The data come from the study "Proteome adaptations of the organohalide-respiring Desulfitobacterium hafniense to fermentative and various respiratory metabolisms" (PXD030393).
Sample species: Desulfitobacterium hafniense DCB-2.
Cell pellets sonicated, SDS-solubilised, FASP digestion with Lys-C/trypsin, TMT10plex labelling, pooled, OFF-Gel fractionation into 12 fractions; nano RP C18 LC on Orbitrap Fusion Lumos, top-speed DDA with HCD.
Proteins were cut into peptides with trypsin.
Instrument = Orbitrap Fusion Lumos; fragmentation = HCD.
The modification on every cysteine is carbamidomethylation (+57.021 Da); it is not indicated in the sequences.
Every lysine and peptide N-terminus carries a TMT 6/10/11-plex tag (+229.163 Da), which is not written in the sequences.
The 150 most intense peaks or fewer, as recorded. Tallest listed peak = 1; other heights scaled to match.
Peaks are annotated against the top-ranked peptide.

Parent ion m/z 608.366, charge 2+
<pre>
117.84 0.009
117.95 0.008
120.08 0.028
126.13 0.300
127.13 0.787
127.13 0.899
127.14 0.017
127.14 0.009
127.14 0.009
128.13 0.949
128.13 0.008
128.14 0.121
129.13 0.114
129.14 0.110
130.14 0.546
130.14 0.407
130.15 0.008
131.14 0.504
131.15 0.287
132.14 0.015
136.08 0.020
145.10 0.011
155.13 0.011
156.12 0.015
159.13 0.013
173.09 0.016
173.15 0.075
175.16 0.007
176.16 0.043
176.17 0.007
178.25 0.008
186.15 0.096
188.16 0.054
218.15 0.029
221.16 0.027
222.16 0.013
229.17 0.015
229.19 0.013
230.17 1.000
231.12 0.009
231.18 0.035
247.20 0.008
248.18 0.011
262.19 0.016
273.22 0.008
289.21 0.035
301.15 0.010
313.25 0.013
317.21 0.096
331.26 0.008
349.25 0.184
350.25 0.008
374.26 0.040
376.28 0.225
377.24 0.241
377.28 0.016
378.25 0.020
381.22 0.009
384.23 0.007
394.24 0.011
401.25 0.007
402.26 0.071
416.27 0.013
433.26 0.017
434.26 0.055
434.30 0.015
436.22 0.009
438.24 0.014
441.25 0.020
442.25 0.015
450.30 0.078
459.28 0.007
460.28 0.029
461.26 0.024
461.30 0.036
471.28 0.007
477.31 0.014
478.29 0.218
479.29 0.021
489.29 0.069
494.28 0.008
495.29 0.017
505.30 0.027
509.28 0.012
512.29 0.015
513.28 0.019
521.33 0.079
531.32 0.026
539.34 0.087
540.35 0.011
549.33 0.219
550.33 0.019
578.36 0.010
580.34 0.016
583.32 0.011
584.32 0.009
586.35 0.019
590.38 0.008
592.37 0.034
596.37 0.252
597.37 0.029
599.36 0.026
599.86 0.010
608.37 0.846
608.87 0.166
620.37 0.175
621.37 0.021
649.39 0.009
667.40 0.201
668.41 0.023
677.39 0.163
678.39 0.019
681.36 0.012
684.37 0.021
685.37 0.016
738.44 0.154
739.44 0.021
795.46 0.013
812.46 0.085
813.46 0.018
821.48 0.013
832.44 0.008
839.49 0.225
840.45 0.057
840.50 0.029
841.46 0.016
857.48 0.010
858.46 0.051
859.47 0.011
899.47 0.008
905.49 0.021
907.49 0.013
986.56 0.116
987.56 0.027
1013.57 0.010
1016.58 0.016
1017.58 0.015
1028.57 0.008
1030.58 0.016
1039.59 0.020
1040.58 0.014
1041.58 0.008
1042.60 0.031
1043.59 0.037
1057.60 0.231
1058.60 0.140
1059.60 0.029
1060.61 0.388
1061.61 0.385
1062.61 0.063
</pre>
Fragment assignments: imm. F 120.08; reporter 126.13; reporter 127.13; reporter 127.13; reporter 127.14; reporter 127.14; reporter 127.14; reporter 128.13; reporter 128.13; reporter 128.14; reporter 129.13; reporter 129.14; reporter 130.14; reporter 130.14; reporter 130.15; reporter 131.14; reporter 131.15; reporter isotope 132.14; imm. Y 136.08; internal TA-CO 145.10; internal TA 173.09; intact tag 230.17; intact tag isotope 231.18; internal TAAG 301.15; a1 349.25; a1 isotope 350.25; y1 376.28; b1 377.24; y1 isotope 377.28; b1 isotope 378.25; a2 450.30; b2-H2O 460.28; b2 478.29; b2 isotope 479.29; a3 521.33; b3-H2O 531.32; y2 539.34; y2 isotope 540.35; b3 549.33; b3 isotope 550.33; y3-H2O 578.36; a4 592.37; y3 596.37; y3 isotope 597.37; parent-H2O++ 599.36; parent-H2O++ isotope 599.86; parent++ 608.37; parent++ isotope 608.87; b4 620.37; b4 isotope 621.37; y4-H2O 649.39; y4 667.40; y4 isotope 668.41; b5 677.39; b5 isotope 678.39; y5 738.44; y5 isotope 739.44; a6 812.46; a6 isotope 813.46; y6-H2O 821.48; y6 839.49; b6 840.45; y6 isotope 840.50; b6 isotope 841.46
Peptide matches:
1. FTAAGYK 99%
Formula: C52[13C]8H92N10[15N]2O14
Theoretical neutral mass: 1214.7065 Da
Bonds covered: 6 of 6
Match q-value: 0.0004
Protein: Corrinoid protein DSY3155 (DSY3155, Q24SP8)
Residues: 117-123
Protein's organism: Desulfitobacterium hafniense
Measured neutral mass: 1214.717 Da